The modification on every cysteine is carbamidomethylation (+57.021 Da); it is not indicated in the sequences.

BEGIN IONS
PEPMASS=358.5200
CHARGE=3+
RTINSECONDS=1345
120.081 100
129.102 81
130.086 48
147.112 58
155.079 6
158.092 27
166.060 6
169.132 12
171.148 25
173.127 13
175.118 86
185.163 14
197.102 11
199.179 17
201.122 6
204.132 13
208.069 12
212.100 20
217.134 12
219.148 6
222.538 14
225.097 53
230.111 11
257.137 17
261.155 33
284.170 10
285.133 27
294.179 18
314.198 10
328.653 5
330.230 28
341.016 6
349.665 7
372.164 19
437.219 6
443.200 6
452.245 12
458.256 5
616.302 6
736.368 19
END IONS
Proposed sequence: LSHFHSAFK, almost certain, 99%
Elemental formula: C51H72N14O12; Intensity explained: 44%; Cleavages seen: 5 of 8; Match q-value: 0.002; Protein: [F-actin]-monooxygenase MICAL1 (Mical1, Q8VDP3); Position in protein: 603-611; Order not shown by the fragments: L1-S2, F4-H5, S6-A7
Peak annotations: 120.081 (F immonium) | 129.102 (y1-H2O) | 130.086 (y1-NH3) | 147.112 (y1) | 173.127 (a2) | 201.122 (b2) | 294.179 (y2) | 372.164 (internal-SHF) | 437.219 (y7^2) | 443.200 (internal-FHSA) | 452.245 (y4) | 736.368 (y6)

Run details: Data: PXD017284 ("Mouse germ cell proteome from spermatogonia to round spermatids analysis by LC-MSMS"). The origin of the sample is Mus musculus. Proteomic profiling of mouse male germ cells isolated at nine sub-stages of spermatogenesis, from spermatogonia through meiosis to round spermatids. Each sample's peptides were split into five high-pH fractions and each fraction was analysed three times. Sample details: material: male germ cells; fraction: fraction 5. The proteins had been digested by trypsin. Fragment spectra were generated by HCD and measured on Q Exactive HF.